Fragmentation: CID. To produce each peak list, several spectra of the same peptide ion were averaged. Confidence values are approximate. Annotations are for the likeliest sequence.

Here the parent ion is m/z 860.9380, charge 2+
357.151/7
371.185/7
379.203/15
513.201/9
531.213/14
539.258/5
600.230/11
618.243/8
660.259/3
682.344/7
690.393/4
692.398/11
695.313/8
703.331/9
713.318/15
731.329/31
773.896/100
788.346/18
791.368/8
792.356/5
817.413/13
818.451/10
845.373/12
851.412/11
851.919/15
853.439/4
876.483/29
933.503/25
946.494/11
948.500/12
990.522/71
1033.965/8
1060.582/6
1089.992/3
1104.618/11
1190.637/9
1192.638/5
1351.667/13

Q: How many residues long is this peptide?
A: It contains 17 residues.

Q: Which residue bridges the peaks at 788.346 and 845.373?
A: A residue mass of 57.021, that of glycine (G), matches the observed gap of 57.027.

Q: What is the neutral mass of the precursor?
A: The neutral mass is 1719.861 Da, from (m/z − 1.00728) × 2.

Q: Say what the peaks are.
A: y15^2+ (773.896) | y10 (990.522) | b7 (731.329) | y8 (876.483) | y9 (933.503) | b8 (788.346) | precursor-H2O^2+ (851.919) | y3 (379.203) | b7-H2O (713.318) | b5 (531.213) | y16^2+ (817.413) | b9 (845.373) | y6 (692.398) | b6-H2O (600.230) | y12 (1190.637) | b5-H2O (513.201) | a7 (703.331) | b6 (618.243) | b4 (371.185) | int(PVC[+57.0215]) (357.151)

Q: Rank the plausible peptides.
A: SSPVC[+57.0215]SLGGPSSLLGFR
Chance of being right: 99%